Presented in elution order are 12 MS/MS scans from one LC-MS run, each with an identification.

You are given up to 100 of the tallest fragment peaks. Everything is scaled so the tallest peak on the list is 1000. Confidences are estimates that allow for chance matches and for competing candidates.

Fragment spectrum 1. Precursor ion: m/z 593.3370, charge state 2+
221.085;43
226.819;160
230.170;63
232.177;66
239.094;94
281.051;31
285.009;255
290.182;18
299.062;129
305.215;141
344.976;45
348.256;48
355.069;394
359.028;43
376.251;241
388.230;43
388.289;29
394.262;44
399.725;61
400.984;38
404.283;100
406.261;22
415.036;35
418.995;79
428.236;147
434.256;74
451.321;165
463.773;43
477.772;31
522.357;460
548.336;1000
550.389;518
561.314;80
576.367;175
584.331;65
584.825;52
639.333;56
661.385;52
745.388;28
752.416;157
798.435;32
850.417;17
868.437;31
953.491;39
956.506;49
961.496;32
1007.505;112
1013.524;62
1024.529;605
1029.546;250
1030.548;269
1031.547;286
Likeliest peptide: [+304.2071]-EIGGHGVGR [90%]
Modifications: a TMTpro tag on the N-terminus; Elemental formula: C44[13C]7H85N15[15N]2O15; From protein: Methionine aminopeptidase (map, Q6MNC1); Species: Bdellovibrio bacteriovorus; Order taken from the database: G8-R9
Assignments:
a3 576.37
y8 752.42
b6^2 428.24
whole tag 305.22
b1 434.26
parent-H2O^2 584.33
b5^2 399.73
y7 639.33
parent-NH3^2 584.83
b4 661.39
y4 388.23
b7^2 477.77
a1 406.26

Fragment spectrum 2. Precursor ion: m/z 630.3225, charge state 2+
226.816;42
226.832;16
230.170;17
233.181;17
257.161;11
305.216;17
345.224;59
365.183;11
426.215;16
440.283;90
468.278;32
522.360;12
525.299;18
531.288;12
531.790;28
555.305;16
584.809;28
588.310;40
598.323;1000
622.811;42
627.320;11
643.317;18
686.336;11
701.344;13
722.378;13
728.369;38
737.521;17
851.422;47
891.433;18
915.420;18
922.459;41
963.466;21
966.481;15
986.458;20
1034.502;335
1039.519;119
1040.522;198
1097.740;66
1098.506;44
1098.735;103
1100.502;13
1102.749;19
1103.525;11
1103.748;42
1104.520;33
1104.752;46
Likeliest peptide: [+304.2071]-YGM[+15.9949]GGEAVR [90%]
Modifications: a TMTpro tag on the N-terminus and oxidation on M3; Elemental formula: C47[13C]7H87N13[15N]2O17S; From protein: DNA-directed RNA polymerase subunit beta' (rpoC, Q6MJ10); Species: Bdellovibrio bacteriovorus; Order taken from the database: G5-E6, V8-R9
Assignments:
parent-CH4SO^2 598.32
a1 440.28
y3 345.22
b6-CH4SO 851.42
b7-CH4SO 922.46
y6 588.31
y8-CH4SO 728.37
b1 468.28
b7 986.46
b6 915.42
b2 525.30
whole tag 305.22
b5-CH4SO 722.38
y5 531.29
y2-NH3 257.16

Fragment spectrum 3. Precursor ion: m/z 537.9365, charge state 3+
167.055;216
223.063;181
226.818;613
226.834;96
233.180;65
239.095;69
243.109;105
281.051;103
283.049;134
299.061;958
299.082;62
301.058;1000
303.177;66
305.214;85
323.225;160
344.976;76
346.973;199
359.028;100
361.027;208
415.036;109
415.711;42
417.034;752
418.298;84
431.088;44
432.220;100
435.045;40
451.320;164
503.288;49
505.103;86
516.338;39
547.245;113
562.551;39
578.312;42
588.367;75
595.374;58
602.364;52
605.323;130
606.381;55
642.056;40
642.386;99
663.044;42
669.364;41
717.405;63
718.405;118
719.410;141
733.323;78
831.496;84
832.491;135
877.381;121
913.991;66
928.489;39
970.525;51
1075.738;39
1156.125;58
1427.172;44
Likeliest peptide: [+304.2071]-LSTEGSWDEGAR [90%]
Modifications: a TMTpro tag on the N-terminus; Elemental formula: C62[13C]7H107N17[15N]2O25; From protein: AsmA-like C-terminal domain-containing protein (Bd2199, Q6ML23); Species: Bdellovibrio bacteriovorus; Order taken from the database: S2-T3, G5-S6, G10-R12
Assignments:
y8 877.38
y5 547.25
y4 432.22
whole tag 305.21
b1 418.30
y6 733.32
b3-H2O 588.37
y3 303.18
b4-H2O 717.41
b3 606.38

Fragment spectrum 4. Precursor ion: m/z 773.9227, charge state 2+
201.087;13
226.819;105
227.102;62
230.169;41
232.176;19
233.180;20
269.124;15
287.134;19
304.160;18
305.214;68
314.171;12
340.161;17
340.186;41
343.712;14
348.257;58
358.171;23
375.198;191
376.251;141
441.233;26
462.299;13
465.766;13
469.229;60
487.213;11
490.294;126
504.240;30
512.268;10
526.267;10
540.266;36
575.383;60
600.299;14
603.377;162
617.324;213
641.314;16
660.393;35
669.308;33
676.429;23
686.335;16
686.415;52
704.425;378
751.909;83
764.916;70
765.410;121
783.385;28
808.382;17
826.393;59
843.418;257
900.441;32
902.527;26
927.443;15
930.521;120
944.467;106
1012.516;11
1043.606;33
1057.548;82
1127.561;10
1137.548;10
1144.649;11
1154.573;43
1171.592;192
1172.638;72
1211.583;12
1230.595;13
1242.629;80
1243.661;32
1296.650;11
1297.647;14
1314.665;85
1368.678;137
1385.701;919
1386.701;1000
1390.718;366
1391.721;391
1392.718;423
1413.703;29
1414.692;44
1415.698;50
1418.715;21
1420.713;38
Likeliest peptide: [+304.2071]-ANLTPELEAER [99%]
Modifications: a TMTpro tag on the N-terminus; Elemental formula: C60[13C]7H112N16[15N]2O23; From protein: Putative sporulation protein R (Bd0231, Q6MR68); Species: Bdellovibrio bacteriovorus; Order taken from the database: P5-E6, E10-R11
Assignments:
b4 704.43
y7 843.42
y5 617.32
y10 1171.59
y3 375.20
b3 603.38
b1 376.25
b2 490.29
parent-NH3^2 765.41
b6 930.52
y8 944.47
y9 1057.55
b8 1172.64
parent-H2O^2 764.92
whole tag 305.21
a3 575.38
int(PELE) 469.23
y7-NH3 826.39
a1 348.26
b4-H2O 686.42
y10-NH3 1154.57
int(PEL) 340.19
int(PELEA) 540.27
b7 1043.61
int(PELEAE) 669.31
y4 504.24
a6 902.53
int(LTPE) 441.23
y3-NH3 358.17
a4 676.43
y2-NH3 287.13
y2 304.16
y8-NH3 927.44
y5-NH3 600.30
a2 462.30
int(LEA) 314.17
a8 1144.65
y4-NH3 487.21

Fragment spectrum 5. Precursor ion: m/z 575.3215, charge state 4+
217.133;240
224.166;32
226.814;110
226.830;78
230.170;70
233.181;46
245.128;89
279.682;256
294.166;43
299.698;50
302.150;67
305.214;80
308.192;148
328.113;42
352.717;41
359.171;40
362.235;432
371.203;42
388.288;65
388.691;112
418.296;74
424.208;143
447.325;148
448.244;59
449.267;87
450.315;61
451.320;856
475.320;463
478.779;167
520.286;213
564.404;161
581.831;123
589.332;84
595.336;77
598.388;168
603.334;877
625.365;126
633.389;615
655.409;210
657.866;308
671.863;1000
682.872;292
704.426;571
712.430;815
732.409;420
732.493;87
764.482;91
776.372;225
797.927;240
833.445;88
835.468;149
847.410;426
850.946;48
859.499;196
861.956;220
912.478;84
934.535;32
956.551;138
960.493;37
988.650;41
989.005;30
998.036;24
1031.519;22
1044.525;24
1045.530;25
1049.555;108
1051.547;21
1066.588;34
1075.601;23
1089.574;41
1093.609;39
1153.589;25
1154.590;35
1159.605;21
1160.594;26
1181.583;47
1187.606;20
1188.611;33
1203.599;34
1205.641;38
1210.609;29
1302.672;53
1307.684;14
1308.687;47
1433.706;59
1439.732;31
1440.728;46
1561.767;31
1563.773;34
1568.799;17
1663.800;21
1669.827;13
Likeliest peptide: [+304.2071]-GITGAMVDRHPFGGFK[+304.2071] [99%]
Modifications: a TMTpro tag on the N-terminus and a TMTpro tag on K16; Elemental formula: C92[13C]14H166N24[15N]4O26S; From protein: L-glutamate gamma-semialdehyde dehydrogenase (putA, Q6MNK1); Species: Bdellovibrio bacteriovorus; Order taken from the database: none
Assignments:
b10^2 671.86
b9^2 603.33
y1 451.32
y4 712.43
b4 633.39
b5 704.43
b2 475.32
b1 362.24
y10^2 732.41
y9^2 682.87
y11^2 797.93
int(PF-CO) 217.13
y13^2 861.96
y3 655.41
y5 859.50
y2 598.39
y6^2 478.78
b6 835.47
a2 447.33
y6 956.55
y8^2 625.37
b8 1049.56
int(PF) 245.13
y12^2 833.45
y14^2 912.48
whole tag 305.21
int(PFG) 302.15
b10^3 448.24
y2^2 299.70
b14^2 850.95
int(RH) 294.17
int(VDR) 371.20
int(PFGG) 359.17
y7 1093.61
b7 934.54
Another precursor seems to contribute: [+304.2071]-GSPDDALAEIK[+304.2071] (3+), giving b2 449.27, y2 564.40, y4 764.48, b5 776.37, b6 847.41, b7 960.49

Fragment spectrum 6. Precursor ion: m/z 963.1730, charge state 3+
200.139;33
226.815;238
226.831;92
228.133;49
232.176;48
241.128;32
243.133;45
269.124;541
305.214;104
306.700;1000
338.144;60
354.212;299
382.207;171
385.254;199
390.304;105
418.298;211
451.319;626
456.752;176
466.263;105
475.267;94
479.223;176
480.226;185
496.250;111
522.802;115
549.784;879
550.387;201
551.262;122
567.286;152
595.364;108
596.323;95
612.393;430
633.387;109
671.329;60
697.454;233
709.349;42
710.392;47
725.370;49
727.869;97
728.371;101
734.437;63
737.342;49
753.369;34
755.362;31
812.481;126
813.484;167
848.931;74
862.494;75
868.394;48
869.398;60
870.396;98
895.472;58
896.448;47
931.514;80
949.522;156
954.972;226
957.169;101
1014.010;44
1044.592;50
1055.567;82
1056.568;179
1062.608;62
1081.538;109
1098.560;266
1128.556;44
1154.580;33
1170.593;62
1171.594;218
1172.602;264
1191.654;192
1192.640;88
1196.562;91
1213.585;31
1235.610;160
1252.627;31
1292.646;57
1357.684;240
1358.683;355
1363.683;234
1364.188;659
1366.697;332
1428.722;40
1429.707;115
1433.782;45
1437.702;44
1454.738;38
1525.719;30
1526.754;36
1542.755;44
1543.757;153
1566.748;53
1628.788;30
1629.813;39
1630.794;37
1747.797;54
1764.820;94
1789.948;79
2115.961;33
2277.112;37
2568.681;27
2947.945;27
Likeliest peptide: [+304.2071]-ISQTQSLEIELQDGEGGADARPLR [99%]
Modifications: a TMTpro tag on the N-terminus; Elemental formula: C115[13C]7H204N34[15N]2O44; From protein: Putative serine/threonine protein phosphatase (Bd2641, Q6MJX5); Species: Bdellovibrio bacteriovorus; Order taken from the database: S2-Q3, I9-E10, G14-E15, G16-D19, A20-R21, P22-R24
Assignments:
y5^2 306.70
y11^2 549.78
y5 612.39
y11 1098.56
b1 418.30
y3 385.25
b8 1191.65
y9^2 456.75
y23^2 1235.61
b6 949.52
y11-NH3 1081.54
b3 633.39
y5-NH3 595.36
a1 390.30
whole tag 305.21
y14^2 M+1 728.37
parent-H2O^3 957.17
y14^2 727.87
y12-NH3 1196.56
b6-H2O 931.51
b13 1789.95
b5 862.49
y16^2 848.93
b4 734.44
b7 1062.61
y13^2 671.33
y9-NH3 895.47
y15-NH3 1566.75
b7-H2O 1044.59
y6-NH3 710.39
b10 1433.78
y14-NH3 1437.70
y14 1454.74
y12 1213.59

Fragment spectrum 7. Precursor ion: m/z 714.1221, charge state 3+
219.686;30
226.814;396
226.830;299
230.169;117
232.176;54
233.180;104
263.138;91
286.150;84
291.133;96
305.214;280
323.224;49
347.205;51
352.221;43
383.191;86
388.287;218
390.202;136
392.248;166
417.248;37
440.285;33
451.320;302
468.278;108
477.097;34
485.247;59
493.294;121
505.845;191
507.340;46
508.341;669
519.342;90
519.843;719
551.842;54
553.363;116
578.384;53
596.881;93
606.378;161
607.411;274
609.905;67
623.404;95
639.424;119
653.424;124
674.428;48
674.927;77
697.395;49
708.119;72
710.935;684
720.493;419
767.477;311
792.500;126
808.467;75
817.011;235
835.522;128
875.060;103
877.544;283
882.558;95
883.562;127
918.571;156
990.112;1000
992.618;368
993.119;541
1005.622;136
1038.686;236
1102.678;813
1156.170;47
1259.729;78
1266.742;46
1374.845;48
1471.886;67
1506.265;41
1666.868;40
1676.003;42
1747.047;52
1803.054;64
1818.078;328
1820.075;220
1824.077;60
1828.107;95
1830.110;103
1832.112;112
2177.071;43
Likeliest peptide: [+304.2071]-STLK[+304.2071]PGLDLVGK[+304.2071] [99%]
Modifications: a TMTpro tag on the N-terminus, a TMTpro tag on K4 and a TMTpro tag on K12; Elemental formula: C79[13C]21H173N17[15N]6O26; From protein: Alkyl hydroperoxide reductase C (ahpC, Q6MK92); Species: Bdellovibrio bacteriovorus; Order taken from the database: none
Assignments:
y8 1102.68
b4^2 519.84
b8^2 710.94
y2 508.34
y4 720.49
b9^2 767.48
y1 451.32
whole tag 305.21
y3 607.41
b4 1038.69
b10^2 817.01
b1 392.25
b3 606.38
y7 1005.62
y5 835.52
b7^2 653.42
b2 493.29
y11^2 875.06
b6^2 596.88
int(PGLD) 383.19
parent-H2O^3 708.12
y8^2 551.84
a3 578.38

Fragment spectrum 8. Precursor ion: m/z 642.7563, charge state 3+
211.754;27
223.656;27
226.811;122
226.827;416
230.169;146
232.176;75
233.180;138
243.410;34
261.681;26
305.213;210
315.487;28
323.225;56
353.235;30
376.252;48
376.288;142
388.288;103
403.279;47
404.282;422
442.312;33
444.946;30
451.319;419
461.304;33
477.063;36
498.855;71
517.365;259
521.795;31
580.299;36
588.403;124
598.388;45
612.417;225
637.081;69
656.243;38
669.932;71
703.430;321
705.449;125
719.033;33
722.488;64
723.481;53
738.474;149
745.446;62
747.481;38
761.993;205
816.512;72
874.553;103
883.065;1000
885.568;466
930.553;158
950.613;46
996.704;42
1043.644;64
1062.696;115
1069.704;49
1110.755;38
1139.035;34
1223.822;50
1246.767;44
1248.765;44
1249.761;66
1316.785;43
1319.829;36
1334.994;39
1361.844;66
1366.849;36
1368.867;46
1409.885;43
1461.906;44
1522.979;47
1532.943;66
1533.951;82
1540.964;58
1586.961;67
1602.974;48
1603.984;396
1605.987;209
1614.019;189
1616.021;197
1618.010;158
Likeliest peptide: [+304.2071]-VIADLNLK[+304.2071]K[+304.2071] [99%]
Modifications: a TMTpro tag on the N-terminus, a TMTpro tag on K8 and a TMTpro tag on K9; Elemental formula: C70[13C]21H159N15[15N]6O22; From protein: Solute-binding protein family 3/N-terminal domain-containing protein (Bd1343, Q6MNB6); Species: Bdellovibrio bacteriovorus; Order taken from the database: none
Assignments:
b1 404.28
y1 451.32
b4 703.43
b2 517.37
y5^2 612.42
whole tag 305.21
y8^2 761.99
b6 930.55
b8^2 738.47
a1 376.29
y7^2 705.45
b3 588.40
b5 816.51
y6^2 669.93
y3^2 498.86
parent-NH3^3 637.08
b7 1043.64
y5 1223.82
y8 1522.98
y7 1409.89
y3 996.70
y4 1110.76
y2^2 442.31

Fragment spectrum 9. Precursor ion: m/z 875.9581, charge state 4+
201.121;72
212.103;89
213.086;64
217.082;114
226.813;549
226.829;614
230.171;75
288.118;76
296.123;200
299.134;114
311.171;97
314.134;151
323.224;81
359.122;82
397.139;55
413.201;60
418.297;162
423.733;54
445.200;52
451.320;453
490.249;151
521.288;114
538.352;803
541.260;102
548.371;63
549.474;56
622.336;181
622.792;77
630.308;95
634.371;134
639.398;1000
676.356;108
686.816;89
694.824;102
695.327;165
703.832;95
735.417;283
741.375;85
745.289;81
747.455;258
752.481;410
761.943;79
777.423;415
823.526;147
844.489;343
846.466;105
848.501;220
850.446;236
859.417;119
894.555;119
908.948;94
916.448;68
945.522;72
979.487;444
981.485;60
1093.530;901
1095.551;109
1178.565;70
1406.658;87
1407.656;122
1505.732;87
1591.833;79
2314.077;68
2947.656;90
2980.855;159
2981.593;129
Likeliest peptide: [+304.2071]-SETLDENPSEVQTVLQSTQSEAALTSK[+304.2071] [99%]
Modifications: a TMTpro tag on the N-terminus and a TMTpro tag on K27; Elemental formula: C135[13C]14H248N34[15N]4O57; From protein: Outer membrane protein beta-barrel domain-containing protein (Bd0100, Q6MRI0); Species: Bdellovibrio bacteriovorus; Order taken from the database: S1-E2, P8-E10, Q12-E21
Assignments:
y3 639.40
b7 1093.53
y2 538.35
y1 451.32
b6 979.49
y4 752.48
b4 735.42
b5 850.45
int(PSE-H2O) 296.12
b3 622.34
int(PSE) 314.13
y5 823.53
b10 M+1 1407.66
y6 894.56
b2 521.29
int(SE) 217.08
int(NPS) 299.13
int(PSEVQ) 541.26
int(NP) 212.10
b10 1406.66
b11 1505.73
int(DEN) 359.12
int(SEA) 288.12
int(TV) 201.12
int(PSEV) 413.20
int(QSTQ) 445.20

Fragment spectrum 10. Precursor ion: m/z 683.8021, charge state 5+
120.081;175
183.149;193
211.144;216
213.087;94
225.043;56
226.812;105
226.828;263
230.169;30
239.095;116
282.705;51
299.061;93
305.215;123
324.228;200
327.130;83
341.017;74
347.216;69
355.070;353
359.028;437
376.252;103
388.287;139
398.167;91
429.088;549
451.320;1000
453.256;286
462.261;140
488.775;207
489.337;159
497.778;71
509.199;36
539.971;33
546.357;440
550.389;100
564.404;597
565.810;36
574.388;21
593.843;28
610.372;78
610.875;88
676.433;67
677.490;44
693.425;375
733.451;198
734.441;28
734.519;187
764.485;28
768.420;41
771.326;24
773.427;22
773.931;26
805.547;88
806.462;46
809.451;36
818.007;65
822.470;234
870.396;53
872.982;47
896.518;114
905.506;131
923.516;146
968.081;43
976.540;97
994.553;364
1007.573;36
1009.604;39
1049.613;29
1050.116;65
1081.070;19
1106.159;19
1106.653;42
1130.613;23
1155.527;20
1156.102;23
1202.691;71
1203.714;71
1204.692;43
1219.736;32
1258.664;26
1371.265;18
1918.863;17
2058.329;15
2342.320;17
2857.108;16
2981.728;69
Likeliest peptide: [+304.2071]-ALGFETAPILYGGSVK[+304.2071]PDNAAGLIK[+304.2071] [99%]
Modifications: a TMTpro tag on the N-terminus, a TMTpro tag on K16 and a TMTpro tag on K25; Elemental formula: C139[13C]21H259N31[15N]6O43; From protein: Triosephosphate isomerase (tpiA, Q6MP18); Species: Bdellovibrio bacteriovorus; Order taken from the database: P8-I9, G12-V15, K16-A20, A21-G22
Assignments:
y1 451.32
y2 564.40
b3 546.36
b4 693.43
b7 994.55
b5 822.47
int(PI) 211.14
int(PIL) 324.23
int(PI-CO) 183.15
immonium F 120.08
b2 489.34
b6 923.52
b6-H2O 905.51
whole tag 305.22
b1 376.25
b7-H2O 976.54
int(PD) 213.09
int(PDNA) 398.17
y5 805.55
int(PDN) 327.13
int(GSVK[+304.2071]) 676.43
y15^2 M+1 1050.12
y10^2 818.01
y2^2 282.71
y3 677.49
y14^2 968.08
b9 1204.69
y16^2 M+1 1106.65
y15^2 1049.61
y16^2 1106.16

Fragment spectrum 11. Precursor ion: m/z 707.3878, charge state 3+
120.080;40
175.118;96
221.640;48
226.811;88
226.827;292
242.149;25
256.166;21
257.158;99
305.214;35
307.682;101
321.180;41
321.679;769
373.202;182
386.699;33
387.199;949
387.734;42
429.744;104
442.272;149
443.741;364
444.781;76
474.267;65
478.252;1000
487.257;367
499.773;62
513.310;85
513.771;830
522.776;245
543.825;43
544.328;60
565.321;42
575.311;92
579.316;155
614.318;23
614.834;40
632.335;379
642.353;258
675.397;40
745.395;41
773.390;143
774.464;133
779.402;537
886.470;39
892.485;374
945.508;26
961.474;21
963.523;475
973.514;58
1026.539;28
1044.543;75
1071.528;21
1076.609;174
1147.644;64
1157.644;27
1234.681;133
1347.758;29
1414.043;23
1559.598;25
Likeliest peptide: [+304.2071]-HAEMLSALALFGTGLER [99%]
Modifications: a TMTpro tag on the N-terminus; Elemental formula: C88[13C]7H155N23[15N]2O27S; From protein: Adenylosuccinate lyase (purB, Q6MLQ8); Species: Bdellovibrio bacteriovorus; Order taken from the database: G14-E16
Assignments:
b6-H2O^2 478.25
b4^2 387.20
b7-H2O^2 513.77
b3^2 321.68
y7 779.40
y9 963.52
y6 632.34
y8 892.49
b6^2 487.26
b5^2 443.74
b3 642.35
b7^2 522.78
y10 1076.61
b8^2 579.32
b1 442.27
b4 773.39
y12 1234.68
b2^2 257.16
y1 175.12
y5 575.31
b2 513.31
b7 1044.54
y4 474.27
y11 1147.64
b6 973.51
b1^2 221.64
y11-H2O^2 565.32
a4 745.40
b9^2 614.83
immonium F 120.08
b5 886.47
whole tag 305.21
y13 1347.76
b7-H2O 1026.54
y9-H2O 945.51
y6-H2O 614.32
int(ALA) 256.17

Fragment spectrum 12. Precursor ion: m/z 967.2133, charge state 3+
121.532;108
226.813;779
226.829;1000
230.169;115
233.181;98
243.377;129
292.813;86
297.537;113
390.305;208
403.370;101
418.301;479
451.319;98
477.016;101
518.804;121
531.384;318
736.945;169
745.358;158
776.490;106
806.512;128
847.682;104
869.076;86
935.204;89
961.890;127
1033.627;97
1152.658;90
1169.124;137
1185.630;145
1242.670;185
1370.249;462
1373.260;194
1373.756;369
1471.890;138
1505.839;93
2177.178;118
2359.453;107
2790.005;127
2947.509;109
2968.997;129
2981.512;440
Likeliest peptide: [+304.2071]-ILFQETGGMFPELVTRPDLK[+304.2071] [90%]
Modifications: a TMTpro tag on the N-terminus and a TMTpro tag on K20; Elemental formula: C121[13C]14H217N27[15N]4O36S; From protein: Putative GTP cyclohydrolase, riboflavin biosynthesis (Bd1533, Q6MMU0); Species: Bdellovibrio bacteriovorus; Order taken from the database: F3-Q4, E5-F10, P11-V14, T15-R16, P17-L19
Assignments:
b1 418.30
b2 531.38
a1 390.31
y10 1471.89
b4 806.51
y4 776.49
y1 451.32
y6 1033.63

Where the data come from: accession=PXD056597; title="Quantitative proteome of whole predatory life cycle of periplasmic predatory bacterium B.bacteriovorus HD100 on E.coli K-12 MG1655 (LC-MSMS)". The sample was taken from Bdellovibrio bacteriovorus HD100. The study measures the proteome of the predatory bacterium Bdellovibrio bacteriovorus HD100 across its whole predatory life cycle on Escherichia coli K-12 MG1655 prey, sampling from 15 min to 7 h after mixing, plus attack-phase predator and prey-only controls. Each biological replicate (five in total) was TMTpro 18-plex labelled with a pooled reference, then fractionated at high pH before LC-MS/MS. Sample details: strain: HD100 and K-12 MG1655; material: cell pellet; genotype: wild type; medium: Ca/HEPES buffer. The enzyme used for digestion was trypsin. The peptides were measured on Orbitrap Fusion Lumos.